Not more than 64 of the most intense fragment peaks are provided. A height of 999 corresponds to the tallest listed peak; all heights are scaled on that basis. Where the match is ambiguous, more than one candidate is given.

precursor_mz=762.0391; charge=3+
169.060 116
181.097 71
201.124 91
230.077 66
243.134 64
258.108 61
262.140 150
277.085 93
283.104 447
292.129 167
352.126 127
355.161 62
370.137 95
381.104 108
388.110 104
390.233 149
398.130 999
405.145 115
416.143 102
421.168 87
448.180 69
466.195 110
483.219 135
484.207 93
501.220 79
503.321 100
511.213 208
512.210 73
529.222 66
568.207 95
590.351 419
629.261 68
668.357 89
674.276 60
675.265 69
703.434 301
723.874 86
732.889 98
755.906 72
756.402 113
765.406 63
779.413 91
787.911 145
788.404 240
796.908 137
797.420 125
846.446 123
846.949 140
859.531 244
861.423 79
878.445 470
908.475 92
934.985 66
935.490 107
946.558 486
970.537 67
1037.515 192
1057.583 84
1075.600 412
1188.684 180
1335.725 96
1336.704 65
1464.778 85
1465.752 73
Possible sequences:
#1 EGNDLYQEM[Oxidation]IESGVISLKDK, probability 99%
Mods: oxidation on M9
Chemical formula: C97H158N24O37S
Calculated monoisotopic mass: 2283.0940 Da
Error: +0.6 ppm
Explained intensity: 77%
Bond coverage: 14 of 19
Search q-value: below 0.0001
Measured neutral mass: 2283.095 Da
Fragment annotation: 398.130 = b4-H2O; 946.558 = y9; 878.445 = y15^2+; 283.104 = b3-H2O; 590.351 = y5; 1075.600 = y10; 703.434 = y6; 859.531 = y8; 788.404 = y14-NH3^2+; 511.213 = b5-H2O; 1188.684 = y11; 292.129 = int YQ; 262.140 = y2; 390.233 = y3; 787.911 = y14-H2O^2+; 846.949 = y15-CH4SO^2+ iso1; 796.908 = y14^2+; 846.446 = y15-CH4SO^2+; 169.060 = b2-H2O; 405.145 = int QEM[Oxidation]; 935.490 = y16^2+ iso1; 416.143 = b4; 503.321 = y4; 732.889 = y13^2+; 1335.725 = y12; 568.207 = int YQEM[Oxidation]; 277.085 = int EM[Oxidation]; 201.124 = int IS; 668.357 = y12^2+; 421.168 = int YQE; 723.874 = y13-H2O^2+; 1464.778 = y13; 1057.583 = y10-H2O; 675.265 = b6-NH3; 230.077 = int ND; 529.222 = b5; 934.985 = y16^2+; 243.134 = int IE; 258.108 = int QE; 674.276 = b6-H2O

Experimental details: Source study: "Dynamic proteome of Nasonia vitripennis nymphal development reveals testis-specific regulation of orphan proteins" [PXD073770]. The sample was obtained from Nasonia vitripennis. Digestion: trypsin. Measured on Q Exactive HF.